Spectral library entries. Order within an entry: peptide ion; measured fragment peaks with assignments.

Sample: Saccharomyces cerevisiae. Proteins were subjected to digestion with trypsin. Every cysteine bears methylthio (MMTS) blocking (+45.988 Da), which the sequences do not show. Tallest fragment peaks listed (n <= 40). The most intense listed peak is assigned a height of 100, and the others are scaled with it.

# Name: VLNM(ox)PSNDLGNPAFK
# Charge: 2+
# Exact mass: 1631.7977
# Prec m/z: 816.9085
#M/Z	Intensity	Annotation
1159.579	100	y11
327.204	47	b3
462.273	32	y4
262.087	25	internal NM(ox)
129.103	18	y1-H2O
807.821	18
147.113	17	y1
185.166	17	a2
784.910	16	precursor-CH4SO^2
798.817	16
633.340	16	y6
181.062	16
213.161	15	b2
807.334	15
474.240	14	b4
746.422	14	y7
234.146	13
294.183	12	y2
979.444	11
799.307	11
110.071	11
785.426	11
170.093	10
580.294	9	y11^2
1062.529	9	y10
698.314	9
1142.550	9	y11-NH3
477.231	9
120.081	8	imm(F)
798.312	8
975.502	8	y9
341.220	8
861.463	7
460.206	7
576.314	7	y5
337.153	7
693.306	7
592.268	7
776.397	7
130.087	7	y1-NH3
//
Confidence: secure

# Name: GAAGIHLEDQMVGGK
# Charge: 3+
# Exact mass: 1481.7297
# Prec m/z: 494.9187
#M/Z	Intensity	Annotation
101.071	100	a2
129.066	61	b2
261.157	42	y3
557.274	41	y10^2
110.072	36	imm(H)
677.847	27	y13^2
976.483	24	y9
360.226	23	y4
863.396	21	y8
864.415	21
129.102	16	y1-H2O
204.135	15	y2
379.210	13	internal AGIH
642.326	12	y12^2
308.172	12	internal GIH
147.113	11	y1
251.151	10	internal IH
736.364	10
351.215	9
491.266	9	y5
104.053	9	imm(M)
734.355	8	y7
223.158	7	internal IH-CO
492.292	7
995.468	7
602.299	7	y6-NH3
1113.539	7	y10
200.104	6	b3
115.087	6	internal AA-CO
130.087	6	y1-NH3
619.325	6	y6
464.301	6
155.083	5
143.082	5	internal AA
290.163	4
1094.531	4
493.286	4
129.078	4
120.082	4
127.086	4
//
Confidence: secure

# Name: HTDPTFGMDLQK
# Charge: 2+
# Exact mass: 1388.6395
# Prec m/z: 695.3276
#M/Z	Intensity	Annotation
1042.418	100
110.072	70	imm(H)
856.354	67
321.077	59
640.279	40
1036.516	32	y9
755.306	32
349.072	26
192.033	25
129.103	24	y1-H2O
239.115	23	b2
354.142	18	b3
493.210	17
1002.401	17	b9
985.395	16
147.113	16	y1
394.140	15
686.315	15
285.056	14
1151.545	13	y10
175.120	12
558.328	12
303.066	11
677.331	11
756.322	10
1024.411	10
406.093	10
331.062	10
258.145	10	y2-NH3
1252.594	9	y11
686.833	9
187.072	9
388.084	9
130.087	9	y1-NH3
1019.472	8
336.130	8	b3-H2O
258.045	8
691.348	8	y6
292.105	8
984.389	8	b9-H2O
//
Confidence: secure